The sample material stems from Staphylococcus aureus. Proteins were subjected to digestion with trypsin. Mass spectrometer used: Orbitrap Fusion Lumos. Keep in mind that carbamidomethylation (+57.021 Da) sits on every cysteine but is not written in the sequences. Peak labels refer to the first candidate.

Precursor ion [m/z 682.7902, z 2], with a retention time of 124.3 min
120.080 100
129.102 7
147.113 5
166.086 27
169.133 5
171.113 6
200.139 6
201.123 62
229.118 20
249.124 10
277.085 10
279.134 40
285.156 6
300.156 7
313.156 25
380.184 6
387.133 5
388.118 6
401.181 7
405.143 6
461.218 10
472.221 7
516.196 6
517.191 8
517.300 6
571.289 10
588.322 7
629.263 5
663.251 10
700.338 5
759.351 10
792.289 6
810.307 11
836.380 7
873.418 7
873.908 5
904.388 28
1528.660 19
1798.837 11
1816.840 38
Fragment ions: 166.09: y1, 313.16: y2, 810.31: b6, 517.19: b4-NH3, 663.25: b5-H2O, 792.29: b6-H2O, 249.12: a2, 387.13: int EQM[+15.9949]-H2O, 405.14: int EQM[+15.9949], 120.08: imm(F)
Proposed sequence: EFEQM[+15.9949]ELEFF
Confidence in the match: 75%
Precursor neutral mass: 1363.566 Da